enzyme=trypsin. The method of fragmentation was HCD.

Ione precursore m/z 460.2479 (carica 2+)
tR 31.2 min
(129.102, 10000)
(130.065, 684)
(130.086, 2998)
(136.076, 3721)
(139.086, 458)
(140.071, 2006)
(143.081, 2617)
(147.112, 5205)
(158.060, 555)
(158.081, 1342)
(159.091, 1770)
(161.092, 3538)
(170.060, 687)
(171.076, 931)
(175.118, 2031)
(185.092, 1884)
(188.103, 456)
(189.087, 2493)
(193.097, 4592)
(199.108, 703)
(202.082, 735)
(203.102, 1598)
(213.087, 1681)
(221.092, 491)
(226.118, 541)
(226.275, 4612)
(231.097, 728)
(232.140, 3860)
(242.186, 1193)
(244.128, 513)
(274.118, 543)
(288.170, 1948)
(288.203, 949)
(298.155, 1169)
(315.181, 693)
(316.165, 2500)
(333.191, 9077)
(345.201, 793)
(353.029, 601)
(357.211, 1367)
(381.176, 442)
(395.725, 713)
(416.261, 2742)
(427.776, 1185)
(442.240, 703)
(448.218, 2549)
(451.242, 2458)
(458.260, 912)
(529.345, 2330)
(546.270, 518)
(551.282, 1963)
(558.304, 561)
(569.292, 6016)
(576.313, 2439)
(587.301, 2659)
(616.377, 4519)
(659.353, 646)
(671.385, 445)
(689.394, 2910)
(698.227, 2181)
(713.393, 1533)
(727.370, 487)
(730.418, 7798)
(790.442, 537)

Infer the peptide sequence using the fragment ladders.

Precursor (2+) at m/z 460.2479: neutral mass 918.481 Da.

y ions, from the C-terminus, starting at water plus a proton (19.018):
y1 147.112: +128.094 = K
y2 333.191: +186.079 = W
y3 448.218: +115.027 = D
y4 576.313: +128.095 = K
y5 689.394: +113.081 = L/I
y6 790.442: +101.048 = T
Final y -> MH+: 129.05 = E

b-ion ladder, read starting at the N-terminus, from a single proton (1.007):
b2 231.097: +230.090 = a gap that may be E + T, or M + V (this step gives no order)
b? 587.301: +356.204 = a gap that this step does not resolve
MH+ less water exceeds the last b ion by 314.18, corresponding to a gap that may be K + W (this step gives no order)

The spectrum matches ETLKDWK, whose calculated mass is 918.481 Da. The ladders do not distinguish L from I.

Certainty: near certain
Peaks accounted for: y1 at 147.112, y2 at 333.191, y3 at 448.218, y4 at 576.313, y5 at 689.394, y5^2 at 345.201, y6 at 790.442, y6^2 at 395.725, b2 at 231.097, b5 at 587.301, y1-H2O at 129.102, y1-NH3 at 130.086, y2-H2O at 315.181, y2-NH3 at 316.165, y4-H2O at 558.304, y5-H2O at 671.385, b2-H2O at 213.087, b5-H2O at 569.292, a2 at 203.102, prec-H2O^2 at 451.242, internal LKD at 357.211, internal TLKD at 458.260, imm. W at 159.091